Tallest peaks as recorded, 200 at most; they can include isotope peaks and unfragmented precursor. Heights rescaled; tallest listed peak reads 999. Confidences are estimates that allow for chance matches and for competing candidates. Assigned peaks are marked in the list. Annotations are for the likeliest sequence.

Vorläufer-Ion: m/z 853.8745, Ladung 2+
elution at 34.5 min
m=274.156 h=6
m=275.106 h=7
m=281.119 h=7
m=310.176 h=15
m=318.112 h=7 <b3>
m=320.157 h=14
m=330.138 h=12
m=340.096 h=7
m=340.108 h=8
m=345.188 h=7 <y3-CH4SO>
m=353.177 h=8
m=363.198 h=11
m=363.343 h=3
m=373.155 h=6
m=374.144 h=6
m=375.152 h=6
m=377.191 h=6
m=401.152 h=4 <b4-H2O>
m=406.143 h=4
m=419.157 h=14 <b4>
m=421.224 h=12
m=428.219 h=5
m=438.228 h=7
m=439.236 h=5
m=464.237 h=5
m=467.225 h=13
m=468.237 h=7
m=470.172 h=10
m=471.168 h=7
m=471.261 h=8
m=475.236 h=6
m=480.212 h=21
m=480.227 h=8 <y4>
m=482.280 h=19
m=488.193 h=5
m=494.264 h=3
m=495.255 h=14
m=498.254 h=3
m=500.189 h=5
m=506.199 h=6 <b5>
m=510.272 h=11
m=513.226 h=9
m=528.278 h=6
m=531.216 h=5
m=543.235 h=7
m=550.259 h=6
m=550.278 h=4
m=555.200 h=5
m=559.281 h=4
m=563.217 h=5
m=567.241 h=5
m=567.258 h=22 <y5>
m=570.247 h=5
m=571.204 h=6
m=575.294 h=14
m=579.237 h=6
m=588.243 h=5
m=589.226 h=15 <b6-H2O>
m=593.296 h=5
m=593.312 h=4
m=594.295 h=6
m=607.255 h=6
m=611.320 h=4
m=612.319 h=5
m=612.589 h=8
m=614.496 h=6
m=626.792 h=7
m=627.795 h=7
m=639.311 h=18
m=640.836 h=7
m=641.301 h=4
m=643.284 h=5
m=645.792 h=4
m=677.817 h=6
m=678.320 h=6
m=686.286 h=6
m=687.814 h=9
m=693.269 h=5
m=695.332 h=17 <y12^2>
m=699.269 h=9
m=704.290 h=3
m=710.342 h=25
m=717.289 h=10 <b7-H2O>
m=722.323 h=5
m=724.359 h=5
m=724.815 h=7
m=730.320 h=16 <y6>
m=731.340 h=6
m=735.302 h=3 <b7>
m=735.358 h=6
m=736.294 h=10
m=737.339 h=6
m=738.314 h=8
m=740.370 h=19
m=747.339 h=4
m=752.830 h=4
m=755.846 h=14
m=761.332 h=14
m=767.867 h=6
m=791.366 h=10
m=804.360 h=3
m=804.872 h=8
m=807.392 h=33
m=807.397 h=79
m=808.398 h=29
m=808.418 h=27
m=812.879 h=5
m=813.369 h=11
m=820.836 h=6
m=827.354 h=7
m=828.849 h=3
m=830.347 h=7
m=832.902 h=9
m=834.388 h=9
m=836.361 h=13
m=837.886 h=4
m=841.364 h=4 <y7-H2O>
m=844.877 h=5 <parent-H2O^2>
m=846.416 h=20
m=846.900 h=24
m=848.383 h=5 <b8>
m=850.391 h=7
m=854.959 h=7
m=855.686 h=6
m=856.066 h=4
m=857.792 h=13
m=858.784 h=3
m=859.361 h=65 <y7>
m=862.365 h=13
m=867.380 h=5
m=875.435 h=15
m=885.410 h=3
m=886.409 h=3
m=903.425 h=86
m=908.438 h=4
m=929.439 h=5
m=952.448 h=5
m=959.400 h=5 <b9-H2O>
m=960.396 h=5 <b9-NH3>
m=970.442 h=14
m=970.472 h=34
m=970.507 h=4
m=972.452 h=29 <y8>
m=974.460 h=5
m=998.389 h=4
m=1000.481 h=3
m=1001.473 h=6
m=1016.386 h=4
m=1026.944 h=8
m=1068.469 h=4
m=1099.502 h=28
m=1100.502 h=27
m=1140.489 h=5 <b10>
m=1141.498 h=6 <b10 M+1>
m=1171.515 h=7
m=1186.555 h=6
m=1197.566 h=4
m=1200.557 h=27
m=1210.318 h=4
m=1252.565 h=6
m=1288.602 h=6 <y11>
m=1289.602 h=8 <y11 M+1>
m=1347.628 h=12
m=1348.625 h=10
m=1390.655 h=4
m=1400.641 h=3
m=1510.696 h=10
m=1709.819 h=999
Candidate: ADMTSTQIEYSAM[Oxidation]SR
Posterior probability: 0.90
Modifications: oxidation on M13
Formula: C68H111N19O28S2
Calculated monoisotopic mass: 1705.7287 Da
Precursor error: +3.3 ppm
Matched intensity: 10%
Backbone bonds with an ion: 8 of 14
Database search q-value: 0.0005
Protein match: Lipoprotein (SAMN05444388_101765, A0A1M5H9Y4)
Residues: 23-37
Protein's organism: Flavobacterium johnsoniae
Measured neutral mass: 1705.734 Da
Order taken from the database: A1-M3, T6-Q7, A12-R15

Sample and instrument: Biological source: Flavobacterium johnsoniae. The digestion used trypsin. Instrument used: timsTOF Pro.